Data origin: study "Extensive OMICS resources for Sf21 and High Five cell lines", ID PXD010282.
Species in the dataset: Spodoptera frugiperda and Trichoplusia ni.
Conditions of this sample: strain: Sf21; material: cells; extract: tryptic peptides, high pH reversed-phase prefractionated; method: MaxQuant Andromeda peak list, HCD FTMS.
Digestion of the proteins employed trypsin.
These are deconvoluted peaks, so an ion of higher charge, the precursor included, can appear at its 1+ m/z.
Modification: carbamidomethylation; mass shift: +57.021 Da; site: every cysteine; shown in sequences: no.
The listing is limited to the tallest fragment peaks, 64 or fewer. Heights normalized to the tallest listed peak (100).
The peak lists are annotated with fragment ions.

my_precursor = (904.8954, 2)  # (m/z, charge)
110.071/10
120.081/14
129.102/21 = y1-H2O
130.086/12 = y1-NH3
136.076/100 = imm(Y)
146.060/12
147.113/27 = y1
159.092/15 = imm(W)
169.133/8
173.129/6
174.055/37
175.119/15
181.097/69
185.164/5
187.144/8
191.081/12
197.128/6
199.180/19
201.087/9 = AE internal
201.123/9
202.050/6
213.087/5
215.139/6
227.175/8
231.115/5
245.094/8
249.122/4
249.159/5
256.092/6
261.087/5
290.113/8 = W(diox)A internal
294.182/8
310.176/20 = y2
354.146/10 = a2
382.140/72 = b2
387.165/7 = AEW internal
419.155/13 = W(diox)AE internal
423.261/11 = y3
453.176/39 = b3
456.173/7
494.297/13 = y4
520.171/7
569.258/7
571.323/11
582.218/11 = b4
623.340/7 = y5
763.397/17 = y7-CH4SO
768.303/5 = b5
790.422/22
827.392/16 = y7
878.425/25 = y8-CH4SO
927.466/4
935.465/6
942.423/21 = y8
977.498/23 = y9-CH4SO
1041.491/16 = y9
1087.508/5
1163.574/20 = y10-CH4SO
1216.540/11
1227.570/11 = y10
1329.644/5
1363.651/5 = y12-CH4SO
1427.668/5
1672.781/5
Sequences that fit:
* YW(diox)AEWVDGM(ox)EALYK (confidence 90%)
Modifications: dioxidation on W2 and oxidation on M9 | Calculated monoisotopic mass: 1807.7763 Da | Explained intensity: 59% | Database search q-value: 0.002 | Order not fixed by the main ion series: Y1-W2, G8-M9